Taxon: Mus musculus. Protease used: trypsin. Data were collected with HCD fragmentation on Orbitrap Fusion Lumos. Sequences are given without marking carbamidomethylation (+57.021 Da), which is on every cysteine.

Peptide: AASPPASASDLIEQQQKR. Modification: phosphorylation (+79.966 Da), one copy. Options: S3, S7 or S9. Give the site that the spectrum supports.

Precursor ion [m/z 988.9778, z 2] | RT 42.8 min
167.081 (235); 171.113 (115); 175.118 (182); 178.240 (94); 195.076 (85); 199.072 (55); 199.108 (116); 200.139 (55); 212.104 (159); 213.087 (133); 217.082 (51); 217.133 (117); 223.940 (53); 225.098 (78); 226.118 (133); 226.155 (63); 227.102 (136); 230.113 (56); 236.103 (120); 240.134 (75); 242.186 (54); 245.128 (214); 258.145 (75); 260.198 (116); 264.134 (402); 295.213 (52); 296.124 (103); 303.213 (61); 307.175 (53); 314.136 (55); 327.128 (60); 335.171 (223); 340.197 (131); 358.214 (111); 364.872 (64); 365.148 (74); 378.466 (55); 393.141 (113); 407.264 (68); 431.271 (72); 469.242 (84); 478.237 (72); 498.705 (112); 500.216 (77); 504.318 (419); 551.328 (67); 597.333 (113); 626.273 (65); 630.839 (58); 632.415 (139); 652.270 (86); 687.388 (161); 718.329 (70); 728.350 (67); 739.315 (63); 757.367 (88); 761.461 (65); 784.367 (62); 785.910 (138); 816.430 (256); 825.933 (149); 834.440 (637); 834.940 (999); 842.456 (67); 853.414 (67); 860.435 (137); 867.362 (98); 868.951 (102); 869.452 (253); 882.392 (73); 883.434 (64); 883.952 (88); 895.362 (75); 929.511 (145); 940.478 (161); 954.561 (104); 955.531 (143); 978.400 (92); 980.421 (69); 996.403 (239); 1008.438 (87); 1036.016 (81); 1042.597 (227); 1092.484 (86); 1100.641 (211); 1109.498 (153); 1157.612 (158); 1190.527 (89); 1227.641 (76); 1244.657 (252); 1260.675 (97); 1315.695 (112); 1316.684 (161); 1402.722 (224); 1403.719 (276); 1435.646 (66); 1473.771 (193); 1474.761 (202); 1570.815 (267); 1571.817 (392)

The site is S3, that is, AAS[Phospho]PPASASDLIEQQQKR. The site that agrees with y15++ at 834.440, y12 at 1402.722 and y14 at 1570.815 is S3 and not S7. The assignment to S3 agrees with y15++ at 834.440, y10 at 1244.657 and y14 at 1570.815, while the assignment to S9 does not.

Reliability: 0.99
Annotation:
y1: 175.118
b3-H3PO4: 212.104
internal ASA: 230.113
y2: 303.213
y3: 431.271
y5: 687.388
y14++: 785.910
y6: 816.430
y15++: 834.440
y15++ iso1: 834.940
y16-H3PO4++: 868.951
y7: 929.511
y8: 1042.597
y10-NH3: 1227.641
y10: 1244.657
y11: 1315.695
y12: 1402.722
y12 iso1: 1403.719
y13: 1473.771
y14: 1570.815
y14 iso1: 1571.817